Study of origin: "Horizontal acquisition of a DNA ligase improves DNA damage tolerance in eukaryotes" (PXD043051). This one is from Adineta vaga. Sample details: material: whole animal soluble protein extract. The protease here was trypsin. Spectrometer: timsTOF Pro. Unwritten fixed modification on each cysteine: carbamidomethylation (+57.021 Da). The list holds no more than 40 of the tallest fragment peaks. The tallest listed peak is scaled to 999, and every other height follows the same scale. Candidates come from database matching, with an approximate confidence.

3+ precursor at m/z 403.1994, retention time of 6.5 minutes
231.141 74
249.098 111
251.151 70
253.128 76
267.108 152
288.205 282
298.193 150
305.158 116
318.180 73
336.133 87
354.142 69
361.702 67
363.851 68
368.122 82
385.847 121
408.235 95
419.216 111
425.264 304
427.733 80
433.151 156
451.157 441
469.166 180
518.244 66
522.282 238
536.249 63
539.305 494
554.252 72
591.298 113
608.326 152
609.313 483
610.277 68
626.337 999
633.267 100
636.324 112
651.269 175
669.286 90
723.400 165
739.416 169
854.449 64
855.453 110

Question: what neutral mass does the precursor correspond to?
It is 1206.576 Da, since (m/z − 1.00728) × 3 gives that value.

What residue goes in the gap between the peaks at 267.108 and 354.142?
They sit 87.034 apart, and that matches serine (S) (residue mass 87.032).

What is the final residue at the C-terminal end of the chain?
Arginine, written R.

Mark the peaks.
288.205: y2 | 425.264: y3 | 539.305: y4 | 626.337: y5 | 739.416: y6 | 854.449: y7 | 427.733: y7++ | 267.108: b2 | 354.142: b3 | 469.166: b4 | 669.286: b6 | 408.235: y3-NH3 | 522.282: y4-NH3 | 608.326: y5-H2O | 609.313: y5-NH3 | 305.158: y5-NH3++ | 361.702: y6-NH3++ | 419.216: y7-NH3++ | 249.098: b2-H2O | 336.133: b3-H2O | 451.157: b4-H2O | 651.269: b6-H2O | 251.151: int. HL

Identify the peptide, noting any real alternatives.
EHSDLSNHLR - 99%

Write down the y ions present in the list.
y2, y3, y4, y5, y6 and y7.

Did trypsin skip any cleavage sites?
Count: 0.

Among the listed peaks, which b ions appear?
b2, b3, b4 and b6.

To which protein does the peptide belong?
Uncharacterized protein (XAT740_LOCUS17889, A0A814NL93, Adineta ricciae), residues 330 to 339 (other genes whose proteins hold it: 1).